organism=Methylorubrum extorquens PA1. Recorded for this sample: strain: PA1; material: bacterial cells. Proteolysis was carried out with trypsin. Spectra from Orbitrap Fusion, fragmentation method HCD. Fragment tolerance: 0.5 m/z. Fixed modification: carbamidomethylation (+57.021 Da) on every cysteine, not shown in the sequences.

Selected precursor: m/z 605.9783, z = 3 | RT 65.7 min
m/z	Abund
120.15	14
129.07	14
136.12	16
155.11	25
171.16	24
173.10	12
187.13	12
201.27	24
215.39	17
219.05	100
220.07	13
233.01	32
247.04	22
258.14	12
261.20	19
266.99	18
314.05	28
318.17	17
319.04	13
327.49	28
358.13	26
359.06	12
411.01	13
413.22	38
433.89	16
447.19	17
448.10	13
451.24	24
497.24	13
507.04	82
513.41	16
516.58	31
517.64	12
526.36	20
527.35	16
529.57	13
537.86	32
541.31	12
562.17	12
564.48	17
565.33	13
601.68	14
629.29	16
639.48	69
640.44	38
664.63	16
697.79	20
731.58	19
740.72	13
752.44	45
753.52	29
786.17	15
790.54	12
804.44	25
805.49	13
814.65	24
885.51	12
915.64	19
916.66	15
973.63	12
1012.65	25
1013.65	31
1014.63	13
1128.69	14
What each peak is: 413.22 is y3, 526.36 is y4, 639.48 is y5, 752.44 is y6, 915.64 is y7, 1012.65 is y8, 507.04 is y8^2, 564.48 is y9^2, 318.17 is b3, 447.19 is b4, 804.44 is b7, 451.24 is b8^2, 120.15 is a1, 219.05 is a2, 136.12 is Y immonium, 640.44 is y5 13C, 805.49 is b7 13C
Putative peptide: M[Oxidation]VAELEDPYILIHEK (prob. 99%)
Modifications: oxidation on M1
Mass error: +0.3 ppm
Bonds covered: 9 of 14
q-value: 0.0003